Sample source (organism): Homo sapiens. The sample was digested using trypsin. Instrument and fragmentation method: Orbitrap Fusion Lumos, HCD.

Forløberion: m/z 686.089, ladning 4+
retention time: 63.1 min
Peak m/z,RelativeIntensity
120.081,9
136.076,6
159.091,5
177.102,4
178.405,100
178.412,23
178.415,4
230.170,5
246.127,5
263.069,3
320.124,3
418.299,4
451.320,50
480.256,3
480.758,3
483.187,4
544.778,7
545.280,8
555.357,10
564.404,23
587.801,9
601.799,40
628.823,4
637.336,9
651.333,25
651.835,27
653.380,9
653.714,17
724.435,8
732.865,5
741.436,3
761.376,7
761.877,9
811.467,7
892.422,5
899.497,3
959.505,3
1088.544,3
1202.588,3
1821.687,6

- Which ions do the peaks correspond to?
  451.32 y1; 564.40 y2; 724.44 y3; 811.47 y4; 418.30 b1; 555.36 b2; 741.44 b3; 959.51 b4; 480.26 b4^2; 1088.54 b5; 544.78 b5^2; 1202.59 b6; 601.80 b6^2; 651.33 b7^2; 732.87 b8^2; 761.38 b9^2; 892.42 b11^2; 263.07 int DM[+15.9949]; 320.12 int GFD; 483.19 int YGFD; 120.08 imm(F); 136.08 imm(Y); 159.09 imm(W); 480.76 b4^2 iso1; 545.28 b5^2 iso1; 651.84 b7^2 iso1; 761.88 b9^2 iso1

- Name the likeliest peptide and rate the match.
  [+304.2071]-IHWW[+31.9898]ENVYGFDM[+15.9949]SC[+57.0215]IK[+304.2071]
Match confidence: 0.85
Competing matches: other (0.15)

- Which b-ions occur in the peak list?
  b1, b2, b3, b4, b5, b6, b7, b8, b9 and b11.